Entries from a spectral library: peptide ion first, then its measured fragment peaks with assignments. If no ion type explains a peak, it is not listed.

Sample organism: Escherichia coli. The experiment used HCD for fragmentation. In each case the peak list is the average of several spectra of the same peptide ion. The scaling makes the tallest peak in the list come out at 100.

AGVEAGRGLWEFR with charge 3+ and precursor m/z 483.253
101.0716 11 a(2)
102.0555 8 immonium E
112.0874 4 immonium R-NH3
120.0812 37 immonium F
129.0663 12 b(2)
129.1027 32 int GV-CO
157.0974 7 int GV
158.0925 6 y(1)-NH3
159.0920 8 immonium W
175.1196 20 y(1)
201.1238 13 int VE-CO
226.1190 4 y(3)^2+
228.1344 8 b(3)
229.1185 6 int VE
258.1091 4 int EAG
305.1612 5 y(2)-NH3
322.1881 45 y(2)
451.2301 6 y(3)
510.7739 12 y(8)^2+
546.2921 61 y(9)^2+
601.8086 17 y(10)-H2O^2+
610.8134 100 y(10)^2+
637.3102 10 y(4)
660.3474 20 y(11)^2+
688.8586 50 y(12)^2+
807.4174 10 y(6)
1003.5110 4 y(8)-NH3
Probability: 0.99